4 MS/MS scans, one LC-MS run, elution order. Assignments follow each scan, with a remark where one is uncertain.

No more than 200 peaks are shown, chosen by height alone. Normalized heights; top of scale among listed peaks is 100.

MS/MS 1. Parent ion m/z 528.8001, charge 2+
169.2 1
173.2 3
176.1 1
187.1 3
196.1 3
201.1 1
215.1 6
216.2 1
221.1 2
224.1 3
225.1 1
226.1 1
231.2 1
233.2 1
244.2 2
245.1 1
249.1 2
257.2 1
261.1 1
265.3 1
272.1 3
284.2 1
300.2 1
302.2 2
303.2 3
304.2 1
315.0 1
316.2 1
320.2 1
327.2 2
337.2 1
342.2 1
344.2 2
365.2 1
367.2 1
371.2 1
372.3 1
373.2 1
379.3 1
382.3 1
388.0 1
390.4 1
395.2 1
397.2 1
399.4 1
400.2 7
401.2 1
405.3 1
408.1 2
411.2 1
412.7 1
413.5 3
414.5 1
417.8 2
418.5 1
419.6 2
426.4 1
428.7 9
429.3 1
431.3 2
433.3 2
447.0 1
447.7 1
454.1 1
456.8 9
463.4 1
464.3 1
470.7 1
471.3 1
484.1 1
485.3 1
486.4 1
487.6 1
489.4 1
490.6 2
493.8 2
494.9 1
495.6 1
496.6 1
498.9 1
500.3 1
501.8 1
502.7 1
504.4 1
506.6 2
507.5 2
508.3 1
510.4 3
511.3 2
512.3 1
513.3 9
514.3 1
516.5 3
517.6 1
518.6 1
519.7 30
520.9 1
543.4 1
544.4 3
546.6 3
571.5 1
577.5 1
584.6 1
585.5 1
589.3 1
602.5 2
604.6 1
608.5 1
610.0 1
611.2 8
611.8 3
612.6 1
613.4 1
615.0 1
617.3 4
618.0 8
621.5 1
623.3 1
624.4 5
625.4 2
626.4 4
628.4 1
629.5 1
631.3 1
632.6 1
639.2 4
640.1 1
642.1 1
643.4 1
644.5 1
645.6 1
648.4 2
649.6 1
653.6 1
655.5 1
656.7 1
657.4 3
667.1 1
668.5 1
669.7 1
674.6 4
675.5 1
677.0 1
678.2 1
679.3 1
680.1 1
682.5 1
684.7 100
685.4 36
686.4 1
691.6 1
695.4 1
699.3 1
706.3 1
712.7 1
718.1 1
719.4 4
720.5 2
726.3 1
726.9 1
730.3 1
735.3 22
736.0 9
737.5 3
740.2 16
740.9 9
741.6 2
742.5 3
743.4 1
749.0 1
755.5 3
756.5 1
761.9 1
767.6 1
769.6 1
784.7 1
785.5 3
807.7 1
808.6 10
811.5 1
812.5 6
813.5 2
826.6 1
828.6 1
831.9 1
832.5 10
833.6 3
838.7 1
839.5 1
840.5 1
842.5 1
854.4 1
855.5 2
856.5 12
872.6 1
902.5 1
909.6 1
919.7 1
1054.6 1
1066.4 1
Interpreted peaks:
173.2 → a2
272.1 → y2
302.2 → b3
400.2 → y3
401.2 → y3 M+1
428.7 → y7++
513.3 → y4
514.3 → y4 M+1
519.7 → parent-H2O++
544.4 → b5
626.4 → y5
657.4 → b6
737.5 → y6-H2O
755.5 → y6
756.5 → y6 M+1
785.5 → b7
855.5 → b8-NH3
856.5 → y7
Call: SITELLQSR(+10.01) (secure, 99%)

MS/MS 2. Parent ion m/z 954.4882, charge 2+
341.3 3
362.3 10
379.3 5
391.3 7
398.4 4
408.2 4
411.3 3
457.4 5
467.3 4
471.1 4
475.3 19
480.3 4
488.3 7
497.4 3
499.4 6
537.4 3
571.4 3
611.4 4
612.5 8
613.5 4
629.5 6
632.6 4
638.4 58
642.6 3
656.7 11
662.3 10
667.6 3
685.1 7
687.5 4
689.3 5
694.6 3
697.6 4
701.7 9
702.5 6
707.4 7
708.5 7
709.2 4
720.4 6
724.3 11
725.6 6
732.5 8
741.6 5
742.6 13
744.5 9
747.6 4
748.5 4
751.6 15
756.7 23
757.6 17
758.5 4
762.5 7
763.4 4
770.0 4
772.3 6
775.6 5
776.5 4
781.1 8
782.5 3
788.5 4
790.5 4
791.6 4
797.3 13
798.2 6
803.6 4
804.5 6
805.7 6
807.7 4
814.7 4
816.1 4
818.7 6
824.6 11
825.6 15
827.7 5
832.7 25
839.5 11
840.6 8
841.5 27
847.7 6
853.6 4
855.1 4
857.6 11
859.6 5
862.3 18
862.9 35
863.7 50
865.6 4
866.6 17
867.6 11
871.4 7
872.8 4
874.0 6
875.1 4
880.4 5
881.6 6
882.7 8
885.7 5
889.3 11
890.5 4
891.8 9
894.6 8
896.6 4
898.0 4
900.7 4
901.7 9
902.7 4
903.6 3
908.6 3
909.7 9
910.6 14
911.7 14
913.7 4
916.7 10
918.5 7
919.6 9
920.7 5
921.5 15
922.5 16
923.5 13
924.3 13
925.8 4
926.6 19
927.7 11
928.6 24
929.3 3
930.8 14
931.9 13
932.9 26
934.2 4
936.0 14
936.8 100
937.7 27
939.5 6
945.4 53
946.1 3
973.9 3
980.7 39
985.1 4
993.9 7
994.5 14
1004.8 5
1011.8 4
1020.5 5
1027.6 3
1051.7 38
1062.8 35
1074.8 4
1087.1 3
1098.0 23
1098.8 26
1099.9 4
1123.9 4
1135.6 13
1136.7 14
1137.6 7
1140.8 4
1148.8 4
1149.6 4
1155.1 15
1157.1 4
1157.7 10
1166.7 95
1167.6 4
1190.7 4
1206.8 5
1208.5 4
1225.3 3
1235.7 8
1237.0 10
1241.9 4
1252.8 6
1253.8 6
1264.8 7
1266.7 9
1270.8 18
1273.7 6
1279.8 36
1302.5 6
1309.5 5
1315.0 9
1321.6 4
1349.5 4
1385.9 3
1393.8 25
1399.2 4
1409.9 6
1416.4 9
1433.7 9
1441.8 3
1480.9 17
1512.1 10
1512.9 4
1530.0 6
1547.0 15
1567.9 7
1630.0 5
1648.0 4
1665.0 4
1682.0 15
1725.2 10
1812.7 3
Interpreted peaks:
341.3 → b3
362.3 → y3
411.3 → b4-NH3
457.4 → y4-H2O
475.3 → y4
497.4 → b5-H2O
611.4 → b6-H2O
612.5 → b6-NH3
613.5 → b6-NH3 M+1
629.5 → b6
638.4 → y5
725.6 → b7-NH3
742.6 → b7
751.6 → y6
839.5 → b8-H2O
841.5 → y15++
857.6 → b8
866.6 → y7
867.6 → y7 M+1
910.6 → b9-H2O
928.6 → b9
945.4 → parent-H2O++
980.7 → y8
1051.7 → y9
1157.7 → b11
1166.7 → y10
1167.6 → y10 M+1
1252.8 → b12-H2O
1253.8 → b12-NH3
1270.8 → b12
1279.8 → y11
1393.8 → y12
1433.7 → b13
1480.9 → y13
1547.0 → b14
1567.9 → y14
1648.0 → b15
1682.0 → y15
Call: IINSSNLDANDIYLTNK (secure, 99%)

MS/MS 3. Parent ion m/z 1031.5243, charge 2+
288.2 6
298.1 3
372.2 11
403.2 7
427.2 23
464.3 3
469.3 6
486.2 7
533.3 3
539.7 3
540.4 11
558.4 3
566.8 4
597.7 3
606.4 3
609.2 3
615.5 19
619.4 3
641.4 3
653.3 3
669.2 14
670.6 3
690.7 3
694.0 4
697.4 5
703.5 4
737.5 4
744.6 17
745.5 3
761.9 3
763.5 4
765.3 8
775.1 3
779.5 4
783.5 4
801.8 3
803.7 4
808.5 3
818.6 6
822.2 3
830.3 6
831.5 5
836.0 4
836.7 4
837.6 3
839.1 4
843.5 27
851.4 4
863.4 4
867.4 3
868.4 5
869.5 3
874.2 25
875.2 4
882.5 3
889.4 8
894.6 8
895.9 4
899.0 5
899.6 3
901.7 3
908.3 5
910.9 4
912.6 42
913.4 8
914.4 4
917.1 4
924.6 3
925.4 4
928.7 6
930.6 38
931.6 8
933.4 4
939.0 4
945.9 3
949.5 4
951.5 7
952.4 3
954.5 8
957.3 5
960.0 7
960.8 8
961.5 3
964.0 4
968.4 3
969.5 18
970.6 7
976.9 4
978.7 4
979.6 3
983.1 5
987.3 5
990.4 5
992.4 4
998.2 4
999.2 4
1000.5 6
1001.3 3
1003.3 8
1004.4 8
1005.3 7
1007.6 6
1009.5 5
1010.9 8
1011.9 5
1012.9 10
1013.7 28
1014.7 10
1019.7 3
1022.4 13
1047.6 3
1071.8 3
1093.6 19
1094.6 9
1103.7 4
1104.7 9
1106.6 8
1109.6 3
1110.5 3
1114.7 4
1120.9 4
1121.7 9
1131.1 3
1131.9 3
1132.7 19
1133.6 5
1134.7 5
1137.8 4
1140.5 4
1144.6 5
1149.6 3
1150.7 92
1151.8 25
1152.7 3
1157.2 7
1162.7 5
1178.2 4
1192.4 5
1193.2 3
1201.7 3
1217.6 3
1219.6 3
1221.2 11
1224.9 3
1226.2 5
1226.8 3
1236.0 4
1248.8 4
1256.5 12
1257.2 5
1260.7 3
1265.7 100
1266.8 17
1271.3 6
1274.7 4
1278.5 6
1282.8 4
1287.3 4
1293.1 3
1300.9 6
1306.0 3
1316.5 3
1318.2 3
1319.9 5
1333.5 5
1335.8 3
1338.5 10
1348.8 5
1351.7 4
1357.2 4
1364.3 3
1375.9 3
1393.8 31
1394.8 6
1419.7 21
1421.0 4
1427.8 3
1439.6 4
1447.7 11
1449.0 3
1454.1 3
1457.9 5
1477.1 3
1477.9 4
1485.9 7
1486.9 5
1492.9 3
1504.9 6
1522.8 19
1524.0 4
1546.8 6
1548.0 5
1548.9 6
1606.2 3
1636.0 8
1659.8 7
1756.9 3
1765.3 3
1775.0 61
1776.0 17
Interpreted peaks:
288.2 → y2
403.2 → y3
427.2 → b4
540.4 → b5
615.5 → y5
641.4 → a6
669.2 → b6
744.6 → y6
745.5 → y6 M+1
779.5 → b7-H2O
843.5 → y7
874.2 → y15-H2O++
894.6 → b8-H2O
912.6 → b8
913.4 → b8 M+1
930.6 → y8
931.6 → y8 M+1
951.5 → b9-H2O
969.5 → b9
970.6 → b9 M+1
1022.4 → parent-H2O++
1093.6 → y9
1094.6 → y9 M+1
1104.7 → a10
1132.7 → b10 or y10-H2O
1150.7 → y10
1151.8 → y10 M+1
1219.6 → b11
1265.7 → y11
1266.8 → y11 M+1
1393.8 → y12
1394.8 → y12 M+1
1419.7 → a13
1447.7 → b13
1522.8 → y13
1524.0 → y13 M+1
1546.8 → b14
1548.0 → b14 M+1
1636.0 → y14
1756.9 → b16-H2O
1775.0 → b16
1776.0 → b16 M+1
Call: (+26.02)-AAEELEKDGYSVEVIDLR (probable, 85%)

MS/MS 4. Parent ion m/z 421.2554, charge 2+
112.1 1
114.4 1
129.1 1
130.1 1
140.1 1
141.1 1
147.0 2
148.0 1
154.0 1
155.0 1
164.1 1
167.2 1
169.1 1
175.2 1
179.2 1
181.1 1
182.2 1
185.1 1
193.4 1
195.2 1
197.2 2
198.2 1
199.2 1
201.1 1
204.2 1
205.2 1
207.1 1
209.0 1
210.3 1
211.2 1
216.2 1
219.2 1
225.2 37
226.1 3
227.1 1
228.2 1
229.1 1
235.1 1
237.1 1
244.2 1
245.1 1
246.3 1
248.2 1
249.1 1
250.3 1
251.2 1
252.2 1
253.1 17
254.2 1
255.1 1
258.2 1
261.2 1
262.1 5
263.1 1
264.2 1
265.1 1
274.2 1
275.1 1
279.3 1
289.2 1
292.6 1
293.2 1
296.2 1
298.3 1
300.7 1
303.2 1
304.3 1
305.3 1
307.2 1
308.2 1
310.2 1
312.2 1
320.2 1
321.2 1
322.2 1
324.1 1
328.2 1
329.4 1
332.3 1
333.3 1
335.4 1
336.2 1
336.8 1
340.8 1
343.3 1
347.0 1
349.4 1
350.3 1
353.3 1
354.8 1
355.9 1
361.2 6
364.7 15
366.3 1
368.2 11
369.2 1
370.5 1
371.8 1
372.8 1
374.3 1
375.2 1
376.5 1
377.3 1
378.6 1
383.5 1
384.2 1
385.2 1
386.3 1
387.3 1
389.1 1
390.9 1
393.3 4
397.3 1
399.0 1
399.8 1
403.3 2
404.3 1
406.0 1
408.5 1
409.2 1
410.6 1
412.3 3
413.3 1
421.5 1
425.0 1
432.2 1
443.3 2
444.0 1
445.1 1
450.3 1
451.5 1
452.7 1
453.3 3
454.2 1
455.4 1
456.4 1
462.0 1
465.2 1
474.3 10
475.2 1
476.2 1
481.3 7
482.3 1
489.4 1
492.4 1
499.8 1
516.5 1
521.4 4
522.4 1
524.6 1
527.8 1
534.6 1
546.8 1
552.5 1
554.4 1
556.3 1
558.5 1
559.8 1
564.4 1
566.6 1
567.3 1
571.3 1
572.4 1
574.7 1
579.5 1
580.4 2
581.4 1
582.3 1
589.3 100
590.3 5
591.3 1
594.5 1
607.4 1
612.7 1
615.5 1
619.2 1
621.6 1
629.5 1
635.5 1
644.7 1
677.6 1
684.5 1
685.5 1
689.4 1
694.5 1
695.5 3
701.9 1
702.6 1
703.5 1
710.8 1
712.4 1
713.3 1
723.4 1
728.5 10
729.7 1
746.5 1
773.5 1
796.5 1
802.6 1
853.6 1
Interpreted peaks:
147.0 → y1
225.2 → a2
253.1 → b2
262.1 → y2
361.2 → y3
368.2 → b3
369.2 → b3 M+1
412.3 → parent-H2O++
453.3 → a4
474.3 → y4
475.2 → y4 M+1
481.3 → b4
482.3 → b4 M+1
580.4 → b5
581.4 → b5 M+1
589.3 → y5
590.3 → y5 M+1
695.5 → b6
Call: (+26.02)-LLDIVDK (uncertain, 60%)

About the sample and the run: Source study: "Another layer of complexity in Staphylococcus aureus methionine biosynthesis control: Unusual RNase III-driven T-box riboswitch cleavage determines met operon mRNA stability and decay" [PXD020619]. Derived from Staphylococcus aureus subsp. aureus str. Newman. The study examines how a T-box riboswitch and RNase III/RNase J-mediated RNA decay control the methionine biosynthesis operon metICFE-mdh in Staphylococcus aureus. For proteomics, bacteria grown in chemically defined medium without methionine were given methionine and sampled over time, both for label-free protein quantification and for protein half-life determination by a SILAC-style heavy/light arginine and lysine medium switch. Cleaved with trypsin. The data were collected using CID fragmentation. MS2 resolution: low (0.5 m/z tolerance).